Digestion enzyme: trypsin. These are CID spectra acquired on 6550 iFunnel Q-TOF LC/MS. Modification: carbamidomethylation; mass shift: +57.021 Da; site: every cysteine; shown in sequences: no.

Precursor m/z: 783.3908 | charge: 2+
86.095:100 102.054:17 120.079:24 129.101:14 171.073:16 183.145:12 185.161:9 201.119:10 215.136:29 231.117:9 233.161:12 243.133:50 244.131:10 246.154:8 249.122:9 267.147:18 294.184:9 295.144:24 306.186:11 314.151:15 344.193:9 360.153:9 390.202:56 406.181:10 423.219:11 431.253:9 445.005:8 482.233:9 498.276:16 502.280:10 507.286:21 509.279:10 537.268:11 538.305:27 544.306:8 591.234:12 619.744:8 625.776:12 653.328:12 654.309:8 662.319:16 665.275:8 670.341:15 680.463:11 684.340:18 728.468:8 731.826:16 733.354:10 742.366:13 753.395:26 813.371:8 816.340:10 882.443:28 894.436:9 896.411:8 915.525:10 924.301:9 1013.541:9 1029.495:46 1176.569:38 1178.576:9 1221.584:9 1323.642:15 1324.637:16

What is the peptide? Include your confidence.
LEFFFETNPFFK - very strong, 99%

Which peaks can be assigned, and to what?
294.184 (y2), 538.305 (y4), 753.395 (y6), 882.443 (y7), 1029.495 (y8), 1176.569 (y9), 1323.642 (y10), 662.319 (y10++), 243.133 (b2), 390.202 (b3), 537.268 (b4), 684.340 (b5), 813.371 (b6), 129.101 (y1-H2O), 653.328 (y10-H2O++), 896.411 (b7-H2O), 215.136 (a2), 509.279 (a4), 267.147 (internal-FF-CO), 295.144 (internal-FF), 86.095 (imm. L/I), 102.054 (imm. E), 120.079 (imm. F), 1324.637 (y10 iso1)